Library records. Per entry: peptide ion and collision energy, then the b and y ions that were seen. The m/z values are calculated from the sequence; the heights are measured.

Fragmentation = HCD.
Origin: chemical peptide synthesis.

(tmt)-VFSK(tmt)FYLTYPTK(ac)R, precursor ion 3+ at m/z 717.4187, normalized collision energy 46
175.119 (100) [y(1)]
329.239 (70) [b(1)]
345.224 (13) [y(2)]
460.802 (41) [b(4)^2]
476.307 (41) [b(2)]
534.336 (37) [b(5)^2]
543.325 (52) [y(4)]
615.868 (59) [b(6)^2]
672.410 (34) [b(7)^2]
706.388 (23) [y(5)]
722.934 (22) [b(8)^2]
807.436 (17) [y(6)]
1083.583 (17) [y(8)]
1230.652 (17) [y(9)]

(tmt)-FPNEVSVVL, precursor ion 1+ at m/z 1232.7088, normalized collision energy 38
231.170 (2) [y(2)]
377.239 (100) [b(1)]
474.291 (5) [b(2)]
588.334 (15) [b(3)]
717.377 (54) [b(4)]
816.445 (19) [b(5)]
903.477 (28) [b(6)]
1002.546 (7) [b(7)]
1101.614 (2) [b(8)]

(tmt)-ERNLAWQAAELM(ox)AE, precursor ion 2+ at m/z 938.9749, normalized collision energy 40
148.060 (15) [y(1)]
219.098 (12) [y(2)]
359.213 (9) [b(1)]
366.133 (7) [y(3)]
515.314 (7) [b(2)]
564.312 (100) [b(7)^2]
599.830 (86) [b(8)^2]
629.357 (6) [b(3)]
635.349 (54) [b(9)^2]
699.870 (69) [b(10)^2]
742.441 (11) [b(4)]
756.412 (8) [b(11)^2]
813.478 (17) [b(5)]
999.557 (14) [b(6)]
1127.616 (9) [b(7)]
1198.653 (4) [b(8)]
1398.733 (9) [b(10)]

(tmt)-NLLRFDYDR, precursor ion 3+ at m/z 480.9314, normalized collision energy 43
175.119 (100) [y(1)]
290.146 (6) [y(2)]
344.213 (74) [b(1)]
363.745 (12) [b(4)^2]
437.279 (1) [b(5)^2]
453.209 (48) [y(3)]
457.297 (60) [b(2)]
492.749 (3) [y(7)^2]
494.793 (44) [b(6)^2]
549.291 (2) [y(8)^2]
568.236 (15) [y(4)]
570.381 (14) [b(3)]
576.324 (2) [b(7)^2]
633.838 (6) [b(8)^2]
715.305 (16) [y(5)]

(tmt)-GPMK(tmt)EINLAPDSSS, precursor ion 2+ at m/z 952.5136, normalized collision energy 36
193.082 (3) [y(2)]
280.114 (3) [y(3)]
287.192 (9) [b(1)]
395.141 (2) [y(4)]
492.194 (32) [y(5)]
515.285 (2) [b(3)]
563.231 (6) [y(6)]
614.860 (100) [b(7)^2]
671.402 (64) [b(8)^2]
706.920 (53) [b(9)^2]
812.960 (12) [b(11)^2]
856.476 (2) [b(12)^2]
872.543 (3) [b(4)]
1001.585 (6) [b(5)]
1114.669 (3) [b(6)]
1228.712 (9) [b(7)]
1341.797 (4) [b(8)]
1412.834 (4) [b(9)]

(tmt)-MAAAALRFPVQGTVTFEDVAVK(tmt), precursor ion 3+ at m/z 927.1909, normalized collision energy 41
361.211 (34) [b(1)]
376.276 (100) [y(1)]
432.248 (28) [b(2)]
457.776 (9) [b(7)^2]
475.344 (34) [y(2)]
503.285 (21) [b(3)]
531.310 (6) [b(8)^2]
546.381 (35) [y(3)]
574.322 (21) [b(4)]
629.371 (5) [b(10)^2]
645.359 (30) [b(5)]
693.400 (7) [b(11)^2]
721.911 (7) [b(12)^2]
758.443 (20) [b(6)]
760.477 (11) [y(5)]
772.434 (13) [b(13)^2]
821.969 (7) [b(14)^2]
872.492 (18) [b(15)^2]
889.519 (7) [y(6)]
914.544 (5) [b(7)]
1010.548 (5) [b(17)^2]
1036.588 (5) [y(7)]
1061.613 (3) [b(8)]
1068.062 (21) [b(18)^2]
1137.635 (6) [y(8)]

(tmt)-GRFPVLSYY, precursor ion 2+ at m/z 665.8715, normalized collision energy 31
182.081 (30) [y(1)]
344.211 (5) [b(4)^2]
345.145 (46) [y(2)]
393.745 (34) [b(5)^2]
432.177 (8) [y(3)]
443.293 (16) [b(2)]
450.287 (48) [b(6)^2]
493.803 (100) [b(7)^2]
545.261 (3) [y(4)]
575.335 (73) [b(8)^2]
590.361 (9) [b(3)]
687.414 (4) [b(4)]
786.482 (27) [b(5)]
888.450 (3) [y(7)]
899.566 (35) [b(6)]
986.598 (54) [b(7)]
1149.662 (11) [b(8)]

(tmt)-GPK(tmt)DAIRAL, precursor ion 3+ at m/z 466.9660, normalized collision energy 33
132.102 (8) [y(1)]
203.139 (7) [y(2)]
287.192 (6) [b(1)]
359.240 (2) [y(3)]
371.255 (9) [b(3)^2]
428.768 (100) [b(4)^2]
464.287 (52) [b(5)^2]
472.324 (2) [y(4)]
520.829 (25) [b(6)^2]
543.361 (39) [y(5)]
556.853 (12) [y(8)^2]
658.388 (2) [y(6)]

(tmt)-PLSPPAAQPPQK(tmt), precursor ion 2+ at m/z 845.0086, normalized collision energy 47
327.223 (15) [b(1)]
376.276 (57) [y(1)]
440.307 (98) [b(2)]
504.334 (23) [y(2)]
527.339 (91) [b(3)]
601.387 (82) [y(3)]
624.392 (3) [b(4)]
698.440 (100) [y(4)]
792.482 (13) [b(6)]
826.498 (1) [y(5)]
863.519 (8) [b(7)]
968.573 (1) [y(7)]
991.577 (3) [b(8)]
1065.625 (1) [y(8)]
1162.678 (1) [y(9)]

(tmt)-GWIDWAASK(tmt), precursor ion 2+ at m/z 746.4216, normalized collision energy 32
287.192 (21) [b(1)]
376.276 (18) [y(1)]
463.308 (27) [y(2)]
473.271 (37) [b(2)]
534.345 (30) [y(3)]
586.355 (23) [b(3)]
605.382 (30) [y(4)]
701.382 (100) [b(4)]
791.461 (70) [y(5)]
887.461 (18) [b(5)]
906.488 (33) [y(6)]
958.498 (21) [b(6)]
1019.572 (17) [y(7)]
1029.536 (15) [b(7)]
1116.568 (6) [b(8)]
1205.652 (5) [y(8)]

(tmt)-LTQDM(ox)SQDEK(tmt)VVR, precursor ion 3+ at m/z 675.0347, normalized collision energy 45
175.119 (100) [y(1)]
274.187 (14) [y(2)]
343.254 (67) [b(1)]
365.760 (21) [y(4)^2]
373.256 (12) [y(3)]
430.282 (56) [y(5)^2]
444.302 (44) [b(2)]
487.795 (5) [y(6)^2]
551.825 (28) [y(7)^2]
572.361 (30) [b(3)]
595.341 (16) [y(8)^2]
687.387 (100) [b(4)]
730.514 (7) [y(4)]
859.556 (19) [y(5)]
974.583 (9) [y(6)]
1102.642 (5) [y(7)]
1189.674 (12) [y(8)]

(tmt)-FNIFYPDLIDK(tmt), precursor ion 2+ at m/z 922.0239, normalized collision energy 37
376.276 (100) [y(1)]
377.239 (32) [b(1)]
491.282 (100) [b(2)]
604.366 (78) [b(3)]
717.471 (40) [y(4)]
751.434 (85) [b(4)]
832.498 (6) [y(5)]
914.497 (46) [b(5)]
929.551 (73) [y(6)]
1092.614 (21) [y(7)]
1126.577 (19) [b(7)]
1239.682 (21) [y(8)]
1352.766 (6) [y(9)]
1466.809 (4) [y(10)]
1467.772 (8) [b(10)]

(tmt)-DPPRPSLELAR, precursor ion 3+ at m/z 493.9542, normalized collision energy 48
175.119 (44) [y(1)]
246.156 (5) [y(2)]
345.197 (100) [b(1)]
348.206 (3) [b(4)^2]
359.240 (12) [y(3)]
393.229 (2) [y(7)^2]
440.248 (3) [b(6)^2]
442.250 (16) [b(2)]
471.280 (2) [y(8)^2]
496.790 (2) [b(7)^2]
519.806 (3) [y(9)^2]
561.311 (5) [b(8)^2]
568.333 (11) [y(10)^2]
601.367 (3) [y(5)]
688.399 (6) [y(6)]
785.452 (17) [y(7)]